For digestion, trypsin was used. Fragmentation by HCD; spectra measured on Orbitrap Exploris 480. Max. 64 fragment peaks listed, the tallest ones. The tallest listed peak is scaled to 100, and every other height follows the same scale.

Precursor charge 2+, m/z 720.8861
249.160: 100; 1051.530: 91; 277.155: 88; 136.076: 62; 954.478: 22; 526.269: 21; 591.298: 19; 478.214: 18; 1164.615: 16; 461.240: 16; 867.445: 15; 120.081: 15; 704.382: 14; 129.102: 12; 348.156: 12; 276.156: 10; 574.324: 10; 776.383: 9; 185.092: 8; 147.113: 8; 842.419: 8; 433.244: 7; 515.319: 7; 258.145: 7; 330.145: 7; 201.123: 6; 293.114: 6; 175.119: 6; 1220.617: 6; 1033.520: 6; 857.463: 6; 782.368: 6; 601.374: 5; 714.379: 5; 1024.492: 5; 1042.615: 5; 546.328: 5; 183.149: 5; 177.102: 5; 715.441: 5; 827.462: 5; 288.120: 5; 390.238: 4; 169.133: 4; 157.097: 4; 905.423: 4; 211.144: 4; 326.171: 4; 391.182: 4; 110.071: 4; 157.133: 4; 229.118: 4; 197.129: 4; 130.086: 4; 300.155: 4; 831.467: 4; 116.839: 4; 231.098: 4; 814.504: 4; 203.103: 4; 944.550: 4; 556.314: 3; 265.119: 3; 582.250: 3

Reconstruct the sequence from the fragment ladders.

The precursor's neutral mass is 1439.758 Da, given m/z 720.8861 and charge 2+.

y fragments, read from the C-terminus, starting with one water and one proton (19.018):
y1 147.113: +128.095 = K
y2 276.156: +129.043 = E
y3 391.182: +115.026 = D
y4 478.214: +87.032 = S
y5 591.298: +113.084 = L/I
y6 704.382: +113.084 = L/I
y7 867.445: +163.063 = Y
y8 954.478: +87.033 = S
y9 1051.530: +97.052 = P
y10 1164.615: +113.085 = L/I
How far from the last y ion to MH+? 276.15 = a gap, perhaps L/I + Y

b fragments, read from the N-terminus, starting with one proton (1.007):
b2 277.155: +276.148 = a gap, perhaps L/I + Y
b3 390.238: +113.083 = L/I
b5 574.324: +184.086 = a gap, perhaps P + S

These steps get as far as [276.148 Da]LPSYLLSDEK, leaving the gaps open. L = Leu or Ile.

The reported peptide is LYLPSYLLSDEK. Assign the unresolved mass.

276.148: LY, 276.147 by calculation
Calculated mass 1439.755 Da; observed 1439.758 Da.

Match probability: 99%
Annotated peaks: 147.113 y1 | 276.156 y2 | 391.182 y3 | 478.214 y4 | 591.298 y5 | 704.382 y6 | 867.445 y7 | 954.478 y8 | 1051.530 y9 | 526.269 y9++ | 1164.615 y10 | 277.155 b2 | 390.238 b3 | 574.324 b5 | 129.102 y1-H2O | 130.086 y1-NH3 | 258.145 y2-H2O | 1033.520 y9-H2O | 556.314 b5-H2O | 249.160 a2 | 546.328 a5 | 157.097 int. PS-CO | 183.149 int. LP-CO | 185.092 int. PS | 201.123 int. LS | 211.144 int. LP | 330.145 int. PSY-H2O | 348.156 int. PSY | 461.240 int. YLPS | 136.076 Imm-Y
Another precursor seems to contribute: TKDQAGLIIPVEITVYEDR, charge 3, m/z 720.72; its peaks: 175.119 y1 | 582.250 y4 | 714.379 b7 | 782.368 y6 | 827.462 b8 | 1024.492 y8 | 1220.617 y10